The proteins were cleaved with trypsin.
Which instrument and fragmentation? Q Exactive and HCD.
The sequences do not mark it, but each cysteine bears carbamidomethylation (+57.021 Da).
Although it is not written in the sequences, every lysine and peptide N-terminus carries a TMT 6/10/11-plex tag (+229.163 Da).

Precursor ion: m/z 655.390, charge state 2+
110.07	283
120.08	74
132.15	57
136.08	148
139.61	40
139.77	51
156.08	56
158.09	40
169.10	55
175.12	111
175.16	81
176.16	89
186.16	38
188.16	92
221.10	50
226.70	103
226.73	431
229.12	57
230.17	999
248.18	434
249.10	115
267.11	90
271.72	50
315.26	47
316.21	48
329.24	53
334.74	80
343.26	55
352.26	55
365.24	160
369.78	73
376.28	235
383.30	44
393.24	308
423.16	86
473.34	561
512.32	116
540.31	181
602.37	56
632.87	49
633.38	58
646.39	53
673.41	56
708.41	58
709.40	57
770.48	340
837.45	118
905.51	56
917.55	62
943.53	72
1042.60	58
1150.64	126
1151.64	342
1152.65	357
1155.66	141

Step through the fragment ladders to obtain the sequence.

The precursor is at m/z 655.390, its charge is 2+, and its neutral mass is 1308.765 Da.

y-ion series, C-terminus onward, starting at 19.018 (water plus a proton):
y1 376.28: +357.26 = K(+229.16)
y2 473.34: +97.06 = P
y3 602.37: +129.03 = E
y4 673.41: +71.04 = A
y5 770.48: +97.07 = P
y6 917.55: +147.07 = F
What remains between the final y ion and the whole peptide (MH+)? 392.22 = Y with the terminal +229.16

The b ions, taken from the N-terminus, build up from a proton (1.007):
b1 393.24: +392.23 = Y with the terminal +229.16
b2 540.31: +147.07 = F
b4 708.41: +168.10 = a gap that fits A + P (order open)
b5 837.45: +129.04 = E
Going from the last b ion to the whole peptide (MH+ minus water): 454.31 = a gap that fits K(+229.16) + P (order open)

The spectrum matches YFPAEPK, whose calculated mass is 1308.748 Da.

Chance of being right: 99%
Fragment assignments:
ion	m/z
F immonium	120.08
Y immonium	136.08
tag ion	230.17
a1	365.24
y1	376.28
b1	393.24
y2	473.34
a2	512.32
b2	540.31
y3	602.37
prec-H2O^2	646.39
y4	673.41
b4	708.41
y5	770.48
b5	837.45
y6	917.55